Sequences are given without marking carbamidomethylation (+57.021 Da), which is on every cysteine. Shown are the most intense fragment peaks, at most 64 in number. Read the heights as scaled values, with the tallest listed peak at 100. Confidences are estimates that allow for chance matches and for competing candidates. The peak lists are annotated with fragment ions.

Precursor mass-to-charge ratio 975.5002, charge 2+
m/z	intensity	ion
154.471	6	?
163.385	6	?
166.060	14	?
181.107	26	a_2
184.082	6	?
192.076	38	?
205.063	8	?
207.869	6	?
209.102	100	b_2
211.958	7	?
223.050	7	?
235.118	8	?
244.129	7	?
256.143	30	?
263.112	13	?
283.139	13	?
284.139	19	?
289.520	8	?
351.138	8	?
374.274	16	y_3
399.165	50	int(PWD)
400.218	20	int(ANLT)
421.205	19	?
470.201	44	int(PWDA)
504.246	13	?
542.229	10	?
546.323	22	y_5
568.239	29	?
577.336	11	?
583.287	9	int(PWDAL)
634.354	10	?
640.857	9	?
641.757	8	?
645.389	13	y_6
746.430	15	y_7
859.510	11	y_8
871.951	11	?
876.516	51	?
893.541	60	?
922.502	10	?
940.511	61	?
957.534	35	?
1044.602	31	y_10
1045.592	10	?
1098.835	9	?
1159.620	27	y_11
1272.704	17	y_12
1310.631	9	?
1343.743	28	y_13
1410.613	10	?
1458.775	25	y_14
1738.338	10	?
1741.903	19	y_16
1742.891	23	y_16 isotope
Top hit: AHPWDALDANLTVGDKVK 99%
Chemical formula: C87H136N24O27
Calculated mass: 1949.0007 Da
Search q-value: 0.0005
From protein: 30S ribosomal protein S1 (rpsA, A5FG81)
Residues: 289-306
Organism: Flavobacterium johnsoniae
Cleavage: one end was not made by the enzyme
Stretches of unproven order: A1-H2, P3-W4, A9-N10, G14-D15, K16-K18

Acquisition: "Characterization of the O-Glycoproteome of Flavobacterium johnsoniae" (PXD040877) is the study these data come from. Origin (species): Flavobacterium johnsoniae UW101. Peptides were generated by digestion with trypsin. Spectra were acquired on Orbitrap Fusion Lumos.